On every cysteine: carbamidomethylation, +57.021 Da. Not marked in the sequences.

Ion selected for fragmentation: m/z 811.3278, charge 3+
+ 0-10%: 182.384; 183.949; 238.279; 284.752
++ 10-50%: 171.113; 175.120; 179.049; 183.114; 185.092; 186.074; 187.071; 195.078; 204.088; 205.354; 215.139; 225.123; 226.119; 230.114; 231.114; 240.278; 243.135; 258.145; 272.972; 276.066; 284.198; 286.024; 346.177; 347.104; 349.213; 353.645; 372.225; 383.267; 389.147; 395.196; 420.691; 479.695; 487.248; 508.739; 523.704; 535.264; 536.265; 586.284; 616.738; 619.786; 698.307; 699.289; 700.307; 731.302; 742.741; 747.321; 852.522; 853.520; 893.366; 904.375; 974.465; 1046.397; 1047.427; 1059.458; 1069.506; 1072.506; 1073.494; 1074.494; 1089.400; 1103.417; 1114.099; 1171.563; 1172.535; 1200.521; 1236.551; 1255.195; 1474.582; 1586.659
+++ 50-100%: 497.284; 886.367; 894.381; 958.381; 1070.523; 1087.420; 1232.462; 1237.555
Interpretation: GGGVHYEDACGELEFGDDETM[+15.9949]K (strong, 90%)
Chemical formula: C100H146N26O41S2 | Share of listed intensity explained: 30% | Bond coverage: 8 of 21 | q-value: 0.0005 | Residues whose order the peaks leave open: G1-E7, D8-A9, F15-E19, T20-K22
Labelled peaks:
347.104,internal DAC
395.196,y3
479.695,y8(2+)
523.704,b10(2+)
616.738,b12(2+)
700.307,b7
886.367,b9
894.381,y8-CH4SO
958.381,y8
1046.397,b10
1087.420,y9
1103.417,b11
1200.521,y10
1232.462,b12
1474.582,b14

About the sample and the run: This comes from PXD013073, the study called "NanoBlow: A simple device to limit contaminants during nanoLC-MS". Sample: Mus musculus. Sample details: material: brain tryptic digest; dose: 100 ng peptide injected. The proteins were cleaved with trypsin. Run on Q Exactive, fragmented with HCD.